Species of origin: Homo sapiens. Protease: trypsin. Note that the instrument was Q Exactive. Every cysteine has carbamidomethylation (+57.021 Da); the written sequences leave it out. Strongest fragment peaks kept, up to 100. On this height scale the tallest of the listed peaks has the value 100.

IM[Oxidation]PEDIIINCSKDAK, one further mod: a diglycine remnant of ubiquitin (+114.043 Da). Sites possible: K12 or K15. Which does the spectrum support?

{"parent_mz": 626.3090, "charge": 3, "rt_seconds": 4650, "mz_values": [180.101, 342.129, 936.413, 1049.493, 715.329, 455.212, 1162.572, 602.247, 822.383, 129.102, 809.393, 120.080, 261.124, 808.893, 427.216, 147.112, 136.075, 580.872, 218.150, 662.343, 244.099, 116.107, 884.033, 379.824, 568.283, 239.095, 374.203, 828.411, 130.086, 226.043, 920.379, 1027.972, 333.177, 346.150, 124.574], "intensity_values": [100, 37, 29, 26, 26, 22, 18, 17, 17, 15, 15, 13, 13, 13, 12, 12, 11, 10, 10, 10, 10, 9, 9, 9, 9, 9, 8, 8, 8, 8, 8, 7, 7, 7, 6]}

The observation of y1 at 147.112, y2 at 218.150 and y3 at 333.177 is consistent with K12 and inconsistent with K15. The modification is located at K12, i.e. IM[Oxidation]PEDIIINCSK[GG]DAK.

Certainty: 0.99
Ion assignments: y1-H2O 129.102, y1-NH3 130.086, y1 147.112, y2 218.150, b2 261.124, y3 333.177, internal PED 342.129, internal PEDI 455.212, b5 602.247, y5 662.343, b6 715.329, y13^2 808.893, y13^2 iso1 809.393, y6 822.383, b7 828.411, y7 936.413, y8 1049.493, y9 1162.572